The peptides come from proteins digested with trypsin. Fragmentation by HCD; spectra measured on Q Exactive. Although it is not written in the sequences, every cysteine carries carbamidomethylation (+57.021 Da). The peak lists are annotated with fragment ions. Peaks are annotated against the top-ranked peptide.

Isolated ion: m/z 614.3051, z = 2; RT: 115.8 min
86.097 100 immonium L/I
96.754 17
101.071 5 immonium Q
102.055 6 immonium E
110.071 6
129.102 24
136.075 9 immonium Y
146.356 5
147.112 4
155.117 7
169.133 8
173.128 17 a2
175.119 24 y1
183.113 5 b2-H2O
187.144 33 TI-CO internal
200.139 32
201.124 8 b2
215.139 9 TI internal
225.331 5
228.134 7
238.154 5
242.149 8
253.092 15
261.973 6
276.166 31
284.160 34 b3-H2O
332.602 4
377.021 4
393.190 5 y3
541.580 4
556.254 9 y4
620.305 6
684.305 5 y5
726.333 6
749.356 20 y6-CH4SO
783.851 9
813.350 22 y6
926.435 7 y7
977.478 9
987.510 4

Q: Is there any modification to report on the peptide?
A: Yes, oxidation on M9.

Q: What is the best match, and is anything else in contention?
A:
  ISTIEQYAM(+15.99)R 0.99

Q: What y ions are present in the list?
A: y1, y3, y4, y5, y6 and y7.

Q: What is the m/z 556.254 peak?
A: The peak at m/z 556.254 is the ion y4, which here means the last 4 residues (YAMR), charge 1+.

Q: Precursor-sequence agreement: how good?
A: That is an error of -0.7 ppm, since the calculated m/z is 614.3055.